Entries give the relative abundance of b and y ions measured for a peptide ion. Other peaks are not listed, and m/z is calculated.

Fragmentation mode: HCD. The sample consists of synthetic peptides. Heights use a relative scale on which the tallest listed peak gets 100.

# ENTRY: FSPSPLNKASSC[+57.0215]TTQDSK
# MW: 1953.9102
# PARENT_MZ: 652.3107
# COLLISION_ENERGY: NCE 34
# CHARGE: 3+
* 147.113/18 y1
* 234.145/47 y2
* 235.108/26 b2
* 349.172/14 y3
* 477.230/10 y4
* 578.278/18 y5
* 606.780/6 y11++
* 663.801/26 y12++
* 679.326/17 y6
* 720.343/14 y13++
* 768.870/100 y14++
* 803.880/10 b15++
* 812.386/36 y15++
* 839.356/12 y7
* 860.912/26 y16++
* 904.428/4 y17++
* 926.388/19 y8
* 1013.420/46 y9
* 1084.458/43 y10
* 1212.552/14 y11
* 1326.595/12 y12
* 1536.732/4 y14

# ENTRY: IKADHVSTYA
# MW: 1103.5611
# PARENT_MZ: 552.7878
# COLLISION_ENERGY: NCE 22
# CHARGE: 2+
* 242.186/10 b2
* 253.118/27 y2
* 313.223/1 b3
* 354.166/5 y3
* 426.732/8 b8++
* 428.250/4 b4
* 441.198/8 y4
* 496.246/13 y9++
* 508.264/100 b9++
* 540.266/3 y5
* 565.309/7 b5
* 664.378/18 b6
* 677.325/3 y6
* 751.410/8 b7
* 792.352/2 y7
* 852.457/17 b8
* 863.389/22 y8
* 991.484/2 y9
* 1015.521/2 b9

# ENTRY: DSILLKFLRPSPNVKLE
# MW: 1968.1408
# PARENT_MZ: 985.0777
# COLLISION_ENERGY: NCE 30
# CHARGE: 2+
* 203.066/6 b2
* 316.150/100 b3
* 389.239/47 y3
* 429.234/88 b4
* 488.308/6 y4
* 542.318/24 b5
* 699.404/12 y6
* 714.422/12 y12++
* 741.427/18 b13++
* 770.964/12 y13++
* 790.962/24 b14++
* 817.482/18 b7
* 827.506/12 y14++
* 855.009/100 b15++
* 883.488/29 y8
* 911.551/71 b16++
* 927.564/12 y16++
* 930.566/12 b8
* 1039.589/53 y9
* 1086.667/35 b9
* 1152.674/29 y10
* 1270.752/6 b11
* 1299.742/53 y11
* 1427.837/35 y12
* 1540.921/18 y13
* 1580.916/12 b14

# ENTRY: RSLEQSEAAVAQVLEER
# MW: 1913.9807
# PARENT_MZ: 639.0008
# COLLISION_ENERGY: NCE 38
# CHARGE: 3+
* 175.119/43 y1
* 244.140/1 b2
* 304.162/47 y2
* 307.666/4 b5++
* 351.182/5 b6++
* 357.224/10 b3
* 415.704/12 b7++
* 433.204/26 y3
* 451.222/20 b8++
* 486.267/33 b4
* 486.741/10 b9++
* 536.275/2 b10++
* 546.288/59 y4
* 614.326/34 b5
* 645.357/59 y5
* 701.358/19 b6
* 773.415/53 y6
* 830.400/66 b7
* 844.452/100 y7
* 901.437/60 b8
* 943.521/32 y8
* 972.474/97 b9
* 1014.558/18 y9
* 1071.543/11 b10
* 1085.595/9 y10
* 1142.580/7 b11
* 1270.639/4 b12

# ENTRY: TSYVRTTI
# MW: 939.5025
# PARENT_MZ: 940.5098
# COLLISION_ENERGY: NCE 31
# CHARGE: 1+
* 352.150/86 b3
* 451.219/24 b4
* 490.298/23 y4
* 607.320/100 b5
* 708.367/24 b6
* 809.415/44 b7

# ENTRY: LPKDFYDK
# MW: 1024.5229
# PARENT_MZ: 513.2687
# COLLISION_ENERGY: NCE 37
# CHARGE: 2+
* 147.113/41 y1
* 211.144/10 b2
* 262.140/43 y2
* 408.200/15 y6++
* 425.203/34 y3
* 456.727/82 y7++
* 572.271/40 y4
* 687.298/93 y5
* 815.393/100 y6
* 912.446/58 y7

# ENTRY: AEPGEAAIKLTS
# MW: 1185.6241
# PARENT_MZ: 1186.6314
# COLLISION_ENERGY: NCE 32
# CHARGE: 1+
* 355.161/45 b4
* 448.277/52 y4
* 555.241/22 b6
* 561.361/20 y5
* 626.278/100 b7
* 739.362/79 b8
* 867.457/14 b9
* 980.541/81 b10
* 986.552/71 y10
* 1081.589/34 b11